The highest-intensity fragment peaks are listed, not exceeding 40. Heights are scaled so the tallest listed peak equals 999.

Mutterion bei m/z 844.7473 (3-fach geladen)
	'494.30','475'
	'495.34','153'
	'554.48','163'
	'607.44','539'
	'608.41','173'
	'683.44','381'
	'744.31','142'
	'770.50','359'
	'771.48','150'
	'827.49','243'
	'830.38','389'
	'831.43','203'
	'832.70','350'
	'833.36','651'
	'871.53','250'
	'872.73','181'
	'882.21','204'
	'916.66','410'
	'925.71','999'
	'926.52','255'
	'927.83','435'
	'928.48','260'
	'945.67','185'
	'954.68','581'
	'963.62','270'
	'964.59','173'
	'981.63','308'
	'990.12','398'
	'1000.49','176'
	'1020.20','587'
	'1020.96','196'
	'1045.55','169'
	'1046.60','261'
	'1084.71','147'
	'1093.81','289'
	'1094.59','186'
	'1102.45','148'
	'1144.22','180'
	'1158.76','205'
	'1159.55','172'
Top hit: VVELLEFNTGGGNSDETYIFTAR (0.99)
Modified residues: none; Formula: C112H170N28O39; Precursor mass error: +0.8 ppm; Backbone bonds with an ion: 12 of 22; Observed mass: 2531.220 Da
Peak identities: y4 (494.30), y4 iso1 (495.34), b5 (554.48), y5 (607.44), y5 iso1 (608.41), b6 (683.44), y14^2+ (744.31), y6 (770.50), y6 iso1 (771.48), b7 (830.38), y7 (871.53), b17^2+ (882.21), y17^2+ (925.71), b18-18^2+ (954.68), b18^2+ (963.62), y18^2+ (990.12), y8 (1000.49), b19^2+ (1020.20), b9 (1045.55), y19^2+ (1046.60), b20-18^2+ or b10-18 (1084.71), b20^2+ (1093.81), b21^2+ (1144.22), y21-18^2+ (1158.76)

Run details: The study covers Bathymodiolus thermophilus and Bathymodiolus azoricus. Sample details: material: gill tissue. For digestion, trypsin was used. The fragment scans are low resolution (about ±0.5 m/z).